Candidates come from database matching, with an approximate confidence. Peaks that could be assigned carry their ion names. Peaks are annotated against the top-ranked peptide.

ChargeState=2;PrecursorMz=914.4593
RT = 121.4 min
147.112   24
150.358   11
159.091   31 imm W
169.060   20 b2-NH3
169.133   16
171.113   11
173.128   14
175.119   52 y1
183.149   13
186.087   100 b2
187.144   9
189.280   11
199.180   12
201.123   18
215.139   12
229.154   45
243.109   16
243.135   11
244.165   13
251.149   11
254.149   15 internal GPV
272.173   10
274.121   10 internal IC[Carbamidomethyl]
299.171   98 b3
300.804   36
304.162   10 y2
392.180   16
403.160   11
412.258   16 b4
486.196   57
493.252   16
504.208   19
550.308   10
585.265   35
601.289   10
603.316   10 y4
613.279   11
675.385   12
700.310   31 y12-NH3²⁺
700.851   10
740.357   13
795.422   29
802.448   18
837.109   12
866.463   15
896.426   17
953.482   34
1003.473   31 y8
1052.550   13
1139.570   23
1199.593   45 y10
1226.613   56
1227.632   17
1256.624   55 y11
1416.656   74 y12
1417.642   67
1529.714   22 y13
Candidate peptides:
- GQLIC[Carbamidomethyl]GPVGEDVLWER: firm, 99%
Modifications: carbamidomethylation on C5
Formula: C80H126N22O25S
Monoisotopic mass: 1826.8985 Da
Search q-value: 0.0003
Precursor neutral mass: 1826.904 Da
Order not fixed by the main ion series: G1-Q2, P7-V8, G9-V12, L13-W14

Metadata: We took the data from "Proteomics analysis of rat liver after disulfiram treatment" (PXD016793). The sample was sourced from Rattus norvegicus. Protein digestion was performed with trypsin. Instrument: Q Exactive (fragmentation by HCD).